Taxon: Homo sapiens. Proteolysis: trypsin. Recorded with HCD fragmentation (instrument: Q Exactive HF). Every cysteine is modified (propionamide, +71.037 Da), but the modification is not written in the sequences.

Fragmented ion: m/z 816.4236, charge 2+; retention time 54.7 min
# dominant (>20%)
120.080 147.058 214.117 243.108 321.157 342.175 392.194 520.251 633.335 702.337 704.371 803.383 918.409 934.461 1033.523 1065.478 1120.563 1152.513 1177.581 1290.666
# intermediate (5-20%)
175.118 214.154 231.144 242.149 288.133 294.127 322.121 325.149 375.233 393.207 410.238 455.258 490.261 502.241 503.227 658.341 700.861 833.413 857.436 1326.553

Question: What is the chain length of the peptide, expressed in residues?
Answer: The peptide is 15 residues long.

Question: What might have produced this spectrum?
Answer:
- VNQIGSVTEAIQACK: 0.99

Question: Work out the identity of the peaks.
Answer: 214.12: b2; 214.15: int. QI-CO; 242.15: int. QI; 243.11: int. NQ; 321.16: y2; 325.15: b3-NH3; 342.18: b3; 392.19: y3; 455.26: b4; 502.24: y4-H2O; 503.23: y4-NH3; 520.25: y4; 633.34: y5; 700.86: y13-H2O^2+; 704.37: y6; 833.41: y7; 934.46: y8; 1033.52: y9; 1120.56: y10; 1177.58: y11; 1290.67: y12

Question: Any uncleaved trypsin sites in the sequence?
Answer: No missed sites.

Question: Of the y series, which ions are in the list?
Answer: y2, y3, y4, y5, y6, y7, y8, y9, y10, y11 and y12.